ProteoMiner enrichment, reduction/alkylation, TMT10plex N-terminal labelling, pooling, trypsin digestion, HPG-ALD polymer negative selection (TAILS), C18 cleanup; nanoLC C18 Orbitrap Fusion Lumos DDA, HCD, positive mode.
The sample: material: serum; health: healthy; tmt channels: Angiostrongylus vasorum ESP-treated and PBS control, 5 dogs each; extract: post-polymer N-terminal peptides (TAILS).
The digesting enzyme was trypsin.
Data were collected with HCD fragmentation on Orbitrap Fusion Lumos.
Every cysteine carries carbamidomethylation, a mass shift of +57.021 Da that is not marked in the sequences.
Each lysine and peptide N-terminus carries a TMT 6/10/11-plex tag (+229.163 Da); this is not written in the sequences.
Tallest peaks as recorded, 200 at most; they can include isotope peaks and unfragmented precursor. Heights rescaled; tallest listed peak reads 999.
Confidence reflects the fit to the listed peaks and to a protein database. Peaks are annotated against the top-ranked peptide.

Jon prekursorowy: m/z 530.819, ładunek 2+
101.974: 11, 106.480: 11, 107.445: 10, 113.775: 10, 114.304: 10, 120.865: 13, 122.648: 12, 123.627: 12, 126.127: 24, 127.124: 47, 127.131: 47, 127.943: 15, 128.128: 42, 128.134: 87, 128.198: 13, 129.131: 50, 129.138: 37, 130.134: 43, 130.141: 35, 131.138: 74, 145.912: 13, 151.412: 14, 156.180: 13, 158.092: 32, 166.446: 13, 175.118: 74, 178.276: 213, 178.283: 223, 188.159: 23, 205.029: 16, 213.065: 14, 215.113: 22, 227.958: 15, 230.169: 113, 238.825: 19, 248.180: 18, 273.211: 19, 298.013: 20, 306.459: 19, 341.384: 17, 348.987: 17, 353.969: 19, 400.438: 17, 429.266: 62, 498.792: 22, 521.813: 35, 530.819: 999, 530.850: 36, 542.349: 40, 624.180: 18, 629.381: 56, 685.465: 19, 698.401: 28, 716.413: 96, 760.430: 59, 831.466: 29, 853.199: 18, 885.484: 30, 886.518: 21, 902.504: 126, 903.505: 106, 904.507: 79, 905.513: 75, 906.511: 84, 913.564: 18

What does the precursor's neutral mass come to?
That works out to 1059.623 Da: (m/z − 1.00728) × 2.

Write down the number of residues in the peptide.
Residues: 9.

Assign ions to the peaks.
y1 +R 175.118, y8 760.430, b3 +AGA 429.266, b4 +L 542.349, b5 +S 629.381, b6 +S 716.413, b8 +LG 886.518, y1-NH3 158.092, y2-NH3 215.113, b6-H2O 698.401, a1 273.211, parent-H2O^2+ 521.813, parent^2+ 530.819, cleaved tag 230.169, reporter ion 126.127, reporter ion 127.124, reporter ion 127.131, reporter ion 128.128, reporter ion 128.134, reporter ion 129.131, reporter ion 129.138, reporter ion 130.134, reporter ion 130.141, reporter ion 131.138

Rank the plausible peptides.
AGALSSLGR - very strong, 99%

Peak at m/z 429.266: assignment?
m/z 429.266: b3, the first 3 residues (AGA), charge 1+.

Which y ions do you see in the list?
y1 and y8.